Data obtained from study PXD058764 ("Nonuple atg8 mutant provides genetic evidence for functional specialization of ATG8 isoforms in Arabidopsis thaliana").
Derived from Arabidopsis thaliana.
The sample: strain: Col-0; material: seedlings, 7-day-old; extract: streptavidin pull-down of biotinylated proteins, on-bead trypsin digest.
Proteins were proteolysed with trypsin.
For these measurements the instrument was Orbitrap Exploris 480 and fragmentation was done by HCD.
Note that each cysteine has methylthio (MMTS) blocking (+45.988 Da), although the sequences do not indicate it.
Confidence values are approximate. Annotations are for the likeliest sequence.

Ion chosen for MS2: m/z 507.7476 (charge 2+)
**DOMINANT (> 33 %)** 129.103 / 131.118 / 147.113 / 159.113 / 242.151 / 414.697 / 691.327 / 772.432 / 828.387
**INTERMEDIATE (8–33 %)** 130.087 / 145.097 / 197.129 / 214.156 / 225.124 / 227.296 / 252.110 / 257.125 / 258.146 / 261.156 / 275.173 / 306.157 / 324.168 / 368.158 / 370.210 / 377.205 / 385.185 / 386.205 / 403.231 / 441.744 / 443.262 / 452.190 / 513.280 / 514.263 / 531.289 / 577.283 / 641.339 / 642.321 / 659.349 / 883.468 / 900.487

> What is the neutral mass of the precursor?
(m/z − 1.00728) × 2 = 1013.481 Da.

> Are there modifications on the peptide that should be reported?
The answer is no.

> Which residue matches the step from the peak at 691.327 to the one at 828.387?
Gap of 137.060 observed, consistent with residue mass 137.059 for histidine (H).

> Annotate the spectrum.
147.113 y1 | 377.205 y3 | 577.283 y5 | 691.327 y6 | 828.387 y7 | 414.697 y7 2+ | 324.168 b3 | 129.103 y1-H2O | 130.087 y1-NH3 | 258.146 y2-H2O | 306.157 b3-H2O | 159.113 a2 | 452.190 int HNAE

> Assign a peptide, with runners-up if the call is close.
  SVHNAETEK 99%

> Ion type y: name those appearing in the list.
y1, y3, y5, y6 and y7.

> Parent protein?
Mannosylglycoprotein endo-beta-mannosidase (EBM, Q75W54), residues 880 to 888; the same sequence is also encoded elsewhere (other genes: 2).